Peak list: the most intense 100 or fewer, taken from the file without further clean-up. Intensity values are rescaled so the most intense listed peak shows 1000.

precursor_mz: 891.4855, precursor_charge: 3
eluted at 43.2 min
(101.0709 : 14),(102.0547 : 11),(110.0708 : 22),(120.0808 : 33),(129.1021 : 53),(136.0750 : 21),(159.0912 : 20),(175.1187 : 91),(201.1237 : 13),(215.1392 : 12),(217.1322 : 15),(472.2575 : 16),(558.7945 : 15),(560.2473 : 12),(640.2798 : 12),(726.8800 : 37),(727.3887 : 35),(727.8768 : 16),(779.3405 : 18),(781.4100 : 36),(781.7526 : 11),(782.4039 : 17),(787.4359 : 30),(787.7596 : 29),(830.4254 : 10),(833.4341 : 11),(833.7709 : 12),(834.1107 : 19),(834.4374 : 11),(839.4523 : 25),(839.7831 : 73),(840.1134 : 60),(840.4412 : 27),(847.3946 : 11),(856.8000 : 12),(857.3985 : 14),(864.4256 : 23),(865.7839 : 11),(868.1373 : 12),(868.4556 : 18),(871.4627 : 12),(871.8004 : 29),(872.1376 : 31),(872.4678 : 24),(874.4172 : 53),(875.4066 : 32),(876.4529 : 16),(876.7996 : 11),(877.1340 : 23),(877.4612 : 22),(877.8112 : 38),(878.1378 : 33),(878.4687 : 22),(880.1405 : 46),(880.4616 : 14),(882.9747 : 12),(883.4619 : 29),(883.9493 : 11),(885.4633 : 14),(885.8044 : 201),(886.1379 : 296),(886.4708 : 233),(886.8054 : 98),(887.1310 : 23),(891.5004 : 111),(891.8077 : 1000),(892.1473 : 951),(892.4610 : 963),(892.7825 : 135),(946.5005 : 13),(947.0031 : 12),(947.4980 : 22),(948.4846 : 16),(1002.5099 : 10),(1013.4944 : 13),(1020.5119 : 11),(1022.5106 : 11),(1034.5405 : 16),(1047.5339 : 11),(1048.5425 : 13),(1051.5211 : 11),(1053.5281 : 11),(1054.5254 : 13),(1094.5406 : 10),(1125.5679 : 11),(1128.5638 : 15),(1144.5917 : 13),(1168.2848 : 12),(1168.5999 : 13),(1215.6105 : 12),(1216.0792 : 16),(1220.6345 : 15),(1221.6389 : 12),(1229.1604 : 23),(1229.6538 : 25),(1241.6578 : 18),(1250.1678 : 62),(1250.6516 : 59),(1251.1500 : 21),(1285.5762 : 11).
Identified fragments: 175.1187 is y1 +R, 868.4556 is y15^2, 946.5005 is y16^2 +R, 781.4100 is b7, 726.8800 is b12^2, 883.4619 is b15^2 +VLT, 885.4633 is p-18^3, 885.8044 is p-17^3, 102.0547 is imm. E, 120.0808 is imm. F, 886.1379 is p-17^3 M+1, 886.4708 is p-17^3 M+2, 886.8054 is p-17^3 M+3, 947.0031 is y16^2 M+1, 947.4980 is y16^2 M+2
Assignment: IAEVRPDRLIC[Propionamide]DVLTEGVFGSRR (35%); else something else (65%)

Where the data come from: Species sampled: Akkermansia muciniphila ATCC BAA-835. The study examines how the gut bacterium Akkermansia muciniphila MucT adapts at the proteome level to dietary proanthocyanidins, with attention to iron acquisition and xenosiderophore uptake. Cultures were grown in basal medium with cranberry PACs, grape skin PACs, urolithin A or a vehicle control, in triplicate, and harvested after 12 and 21 hours. The sample: strain: MucT (ATCC BAA-835); material: cells; medium: basal medium; treatment: vehicle control; time: 12 h. The peptides result from digestion with trypsin. Instrument: Orbitrap Exploris 480, HCD.